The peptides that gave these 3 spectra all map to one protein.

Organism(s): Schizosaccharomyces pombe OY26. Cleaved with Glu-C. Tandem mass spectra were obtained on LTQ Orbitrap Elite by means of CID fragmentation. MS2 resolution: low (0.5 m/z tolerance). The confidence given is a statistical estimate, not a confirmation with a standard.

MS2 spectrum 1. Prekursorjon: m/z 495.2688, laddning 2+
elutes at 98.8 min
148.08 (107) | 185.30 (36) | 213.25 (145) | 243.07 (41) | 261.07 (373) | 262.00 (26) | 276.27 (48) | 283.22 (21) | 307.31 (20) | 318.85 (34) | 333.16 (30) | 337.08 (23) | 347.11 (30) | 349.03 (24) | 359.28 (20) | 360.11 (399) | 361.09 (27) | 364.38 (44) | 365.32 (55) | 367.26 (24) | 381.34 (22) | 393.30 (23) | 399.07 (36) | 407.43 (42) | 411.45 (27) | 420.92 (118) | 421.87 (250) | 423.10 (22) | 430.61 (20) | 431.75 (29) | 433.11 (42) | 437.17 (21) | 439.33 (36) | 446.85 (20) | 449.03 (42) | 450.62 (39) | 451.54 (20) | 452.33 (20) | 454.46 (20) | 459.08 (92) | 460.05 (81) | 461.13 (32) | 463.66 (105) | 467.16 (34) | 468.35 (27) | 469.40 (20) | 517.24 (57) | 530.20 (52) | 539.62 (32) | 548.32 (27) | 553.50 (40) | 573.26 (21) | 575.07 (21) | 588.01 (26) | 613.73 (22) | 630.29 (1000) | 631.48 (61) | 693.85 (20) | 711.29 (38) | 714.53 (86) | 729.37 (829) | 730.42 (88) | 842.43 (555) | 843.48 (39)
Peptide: FQPSGLVLE [98%]
Marked peaks:
| m/z | ion |
|---|---|
| 148.08 | y1 |
| 261.07 | y2 |
| 360.11 | y3 |
| 530.20 | y5 |
| 714.53 | y7 |
| 842.43 | y8 |
| 517.24 | b5 |
| 630.29 | b6 |
| 729.37 | b7 |
| 243.07 | y2-18 |
| 711.29 | b7-18 |
| 361.09 | y3+i |
| 631.48 | b6+i |
| 730.42 | b7+i |
| 843.48 | y8+i |

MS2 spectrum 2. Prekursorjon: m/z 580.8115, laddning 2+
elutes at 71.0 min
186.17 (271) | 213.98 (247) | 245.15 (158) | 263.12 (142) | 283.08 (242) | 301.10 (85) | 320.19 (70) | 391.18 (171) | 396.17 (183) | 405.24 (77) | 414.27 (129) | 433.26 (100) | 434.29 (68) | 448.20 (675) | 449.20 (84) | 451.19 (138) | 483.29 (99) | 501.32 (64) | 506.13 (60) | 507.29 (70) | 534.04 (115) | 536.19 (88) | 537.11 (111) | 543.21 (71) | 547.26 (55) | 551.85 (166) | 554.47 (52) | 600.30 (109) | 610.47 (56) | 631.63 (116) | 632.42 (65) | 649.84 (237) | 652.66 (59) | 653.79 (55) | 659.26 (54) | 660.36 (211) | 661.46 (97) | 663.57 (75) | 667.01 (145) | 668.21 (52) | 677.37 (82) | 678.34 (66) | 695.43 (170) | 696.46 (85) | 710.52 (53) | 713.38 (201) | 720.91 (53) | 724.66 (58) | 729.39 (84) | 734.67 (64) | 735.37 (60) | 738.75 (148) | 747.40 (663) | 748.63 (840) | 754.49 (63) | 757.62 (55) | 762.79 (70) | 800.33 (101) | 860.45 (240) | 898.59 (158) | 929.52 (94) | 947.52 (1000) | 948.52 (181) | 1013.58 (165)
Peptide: NVSISVIGKDE [99%]
Marked peaks:
| m/z | ion |
|---|---|
| 263.12 | y2 |
| 391.18 | y3 |
| 448.20 | y4 |
| 660.36 | y6 |
| 747.40 | y7 |
| 860.45 | y8 |
| 947.52 | y9 |
| 213.98 | b2 |
| 301.10 | b3 |
| 414.27 | b4 |
| 501.32 | b5 |
| 600.30 | b6 |
| 713.38 | b7 |
| 898.59 | b9 |
| 1013.58 | b10 |
| 507.29 | b10^2 |
| 245.15 | y2-18 |
| 543.21 | y5-18 |
| 729.39 | y7-18 |
| 929.52 | y9-18 |
| 283.08 | b3-18 |
| 396.17 | b4-18 |
| 483.29 | b5-18 |
| 695.43 | b7-18 |
| 186.17 | a2 |
| 449.20 | y4+i |
| 661.46 | y6+i |
| 696.46 | b7-18+i |
| 948.52 | y9+i |

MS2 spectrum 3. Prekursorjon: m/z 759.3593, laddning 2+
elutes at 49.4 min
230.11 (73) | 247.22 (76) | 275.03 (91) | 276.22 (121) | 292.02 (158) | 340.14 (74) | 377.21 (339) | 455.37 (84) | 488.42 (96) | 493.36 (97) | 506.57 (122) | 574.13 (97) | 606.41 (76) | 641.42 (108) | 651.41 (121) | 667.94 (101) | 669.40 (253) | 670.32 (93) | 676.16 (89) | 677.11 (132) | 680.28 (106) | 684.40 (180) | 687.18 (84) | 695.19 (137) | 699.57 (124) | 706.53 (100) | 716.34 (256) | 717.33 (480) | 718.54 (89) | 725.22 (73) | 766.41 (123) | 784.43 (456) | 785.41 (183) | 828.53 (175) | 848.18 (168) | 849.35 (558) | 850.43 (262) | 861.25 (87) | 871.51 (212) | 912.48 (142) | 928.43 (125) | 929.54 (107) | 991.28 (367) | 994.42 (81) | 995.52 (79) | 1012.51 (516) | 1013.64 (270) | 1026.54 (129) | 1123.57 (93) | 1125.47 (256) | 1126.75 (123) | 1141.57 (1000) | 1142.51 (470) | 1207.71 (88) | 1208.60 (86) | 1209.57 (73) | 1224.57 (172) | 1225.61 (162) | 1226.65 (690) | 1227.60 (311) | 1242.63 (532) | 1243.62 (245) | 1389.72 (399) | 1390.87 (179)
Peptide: KYTLYDQNDTKE [99%]
Marked peaks:
| m/z | ion |
|---|---|
| 276.22 | y2 |
| 377.21 | y3 |
| 606.41 | y5 |
| 849.35 | y7 |
| 1012.51 | y8 |
| 1125.47 | y9 |
| 1226.65 | y10 |
| 1389.72 | y11 |
| 669.40 | b5 |
| 784.43 | b6 |
| 912.48 | b7 |
| 1026.54 | b8 |
| 1141.57 | b9 |
| 1242.63 | b10 |
| 716.34 | y6-18 |
| 717.33 | y6-17 |
| 994.42 | y8-18 |
| 488.42 | b4-18 |
| 651.41 | b5-18 |
| 766.41 | b6-18 |
| 1123.57 | b9-18 |
| 1224.57 | b10-18 |
| 641.42 | a5 |
| 670.32 | b5+i |
| 785.41 | b6+i |
| 850.43 | y7+i |
| 1013.64 | y8+i |
| 1142.51 | b9+i |
| 1227.60 | y10+i |
| 1243.62 | b10+i |
| 1390.87 | y11+i |

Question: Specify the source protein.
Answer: Probable proteasome subunit alpha type-6 (SPAC6G10.04c, O14250).

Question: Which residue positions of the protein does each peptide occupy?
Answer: FQPSGLVLE (147-155), NVSISVIGKDE (209-219), KYTLYDQNDTKE (220-231).

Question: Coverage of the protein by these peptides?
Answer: 32/272 residues (12%).